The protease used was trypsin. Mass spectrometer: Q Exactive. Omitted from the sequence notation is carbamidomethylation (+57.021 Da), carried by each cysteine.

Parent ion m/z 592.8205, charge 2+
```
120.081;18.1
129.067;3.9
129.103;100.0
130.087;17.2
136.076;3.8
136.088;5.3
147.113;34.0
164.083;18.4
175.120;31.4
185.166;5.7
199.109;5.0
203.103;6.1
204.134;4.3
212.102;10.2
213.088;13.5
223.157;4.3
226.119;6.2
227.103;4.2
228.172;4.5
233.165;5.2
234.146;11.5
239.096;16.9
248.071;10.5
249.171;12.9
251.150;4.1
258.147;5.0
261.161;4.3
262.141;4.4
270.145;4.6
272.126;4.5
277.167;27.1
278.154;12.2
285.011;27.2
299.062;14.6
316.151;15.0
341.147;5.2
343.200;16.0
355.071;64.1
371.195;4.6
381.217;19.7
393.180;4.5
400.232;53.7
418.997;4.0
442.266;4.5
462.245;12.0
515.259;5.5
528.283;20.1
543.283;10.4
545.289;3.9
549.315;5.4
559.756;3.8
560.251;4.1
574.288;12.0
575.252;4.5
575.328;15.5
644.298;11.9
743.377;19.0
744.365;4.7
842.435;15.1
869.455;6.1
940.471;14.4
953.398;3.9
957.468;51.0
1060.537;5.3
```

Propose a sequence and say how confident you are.
VKDVVEDPQR [very strong]

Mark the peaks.
400.232 y3 | 957.468 y8 | 175.120 y1 | 743.377 y6 | 343.200 b3 | 842.435 y7 | 644.298 y5 | 543.283 y9(2+) | 515.259 y4 | 341.147 int DPQ | 228.172 b2 | 442.266 b4

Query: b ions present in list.
b2, b3 and b4.